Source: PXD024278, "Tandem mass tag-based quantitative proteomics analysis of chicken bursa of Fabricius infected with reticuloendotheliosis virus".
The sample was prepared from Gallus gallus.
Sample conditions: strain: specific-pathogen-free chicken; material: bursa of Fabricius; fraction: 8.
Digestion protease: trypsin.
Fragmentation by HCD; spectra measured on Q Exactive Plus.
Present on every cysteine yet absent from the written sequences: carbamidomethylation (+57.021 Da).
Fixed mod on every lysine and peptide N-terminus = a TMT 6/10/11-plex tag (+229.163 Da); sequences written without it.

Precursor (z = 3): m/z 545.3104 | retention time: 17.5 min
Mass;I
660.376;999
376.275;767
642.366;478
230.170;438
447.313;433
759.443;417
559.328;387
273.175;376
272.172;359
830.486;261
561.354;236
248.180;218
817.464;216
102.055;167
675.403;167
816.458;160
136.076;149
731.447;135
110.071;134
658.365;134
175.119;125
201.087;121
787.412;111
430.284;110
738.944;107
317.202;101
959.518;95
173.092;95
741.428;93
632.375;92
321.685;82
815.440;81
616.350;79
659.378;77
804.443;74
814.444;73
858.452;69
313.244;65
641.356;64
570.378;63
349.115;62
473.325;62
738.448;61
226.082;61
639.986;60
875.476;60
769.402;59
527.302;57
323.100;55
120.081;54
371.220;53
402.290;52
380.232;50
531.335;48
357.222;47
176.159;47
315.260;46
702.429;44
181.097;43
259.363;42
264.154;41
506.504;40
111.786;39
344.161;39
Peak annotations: 102.06 [Imm-E] | 173.09 [internal AE-CO] | 201.09 [internal AE] | 230.17 [cleaved tag] | 317.20 [b1] | 376.28 [y1] | 402.29 [a2] | 430.28 [b2] | 447.31 [y2] | 531.34 [a3] | 559.33 [b3] | 561.35 [y3] | 642.37 [b4-H2O] | 658.37 [y4-NH3] | 660.38 [b4] | 675.40 [y4] | 731.45 [a5] | 741.43 [b5-H2O] | 759.44 [b5] | 787.41 [y5-NH3] | 804.44 [y5] | 817.46 [p 2+] | 830.49 [b6] | 858.45 [y6-NH3] | 875.48 [y6] | 959.52 [b7]
ID: SLETVAENNAK 0.99
Modified residues: only the fixed ones
Formula: C64[13C]8H122N16[15N]2O24
Precursor error: +0.3 ppm
Bond coverage: 10 of 10
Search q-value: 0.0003
Protein's organism: Gallus gallus
Order taken from the database: none